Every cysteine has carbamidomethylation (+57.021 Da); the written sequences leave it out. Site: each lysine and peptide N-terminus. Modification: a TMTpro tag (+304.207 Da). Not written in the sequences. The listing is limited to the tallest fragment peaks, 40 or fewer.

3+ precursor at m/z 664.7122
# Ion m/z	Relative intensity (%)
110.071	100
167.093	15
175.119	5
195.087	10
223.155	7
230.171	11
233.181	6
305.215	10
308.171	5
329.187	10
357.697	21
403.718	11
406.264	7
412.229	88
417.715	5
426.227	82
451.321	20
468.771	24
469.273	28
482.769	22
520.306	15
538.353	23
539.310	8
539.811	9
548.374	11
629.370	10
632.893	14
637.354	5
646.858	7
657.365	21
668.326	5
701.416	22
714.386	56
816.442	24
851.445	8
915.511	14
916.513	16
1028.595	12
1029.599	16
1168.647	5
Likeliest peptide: TNHGHILVDYSK
Match probability: 0.99
PTMs: only the fixed ones
Explained intensity: 70%
Bond coverage: 11 of 11
Species: Homo sapiens
Specificity: one end was not made by the enzyme
Assignments:
110.071,imm(H)
426.227,b5++
714.386,b4
816.442,y4
538.353,y2
701.416,y3
482.769,b6++
657.365,b3
357.697,b4++
451.321,y1
1029.599,y6 M+1
520.306,b2
167.093,internal HG-CO
915.511,y5
1028.595,y6
305.215,intact tag
329.187,b3++
195.087,internal HG
629.370,a3
539.811,b7++ M+1
539.310,b7++
851.445,b5
406.264,b1
417.715,b5-NH3++
637.354,b9-H2O++
308.171,internal GHI

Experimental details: Sample organism: Homo sapiens. Protein cleavage by trypsin. Method used for fragmentation: HCD.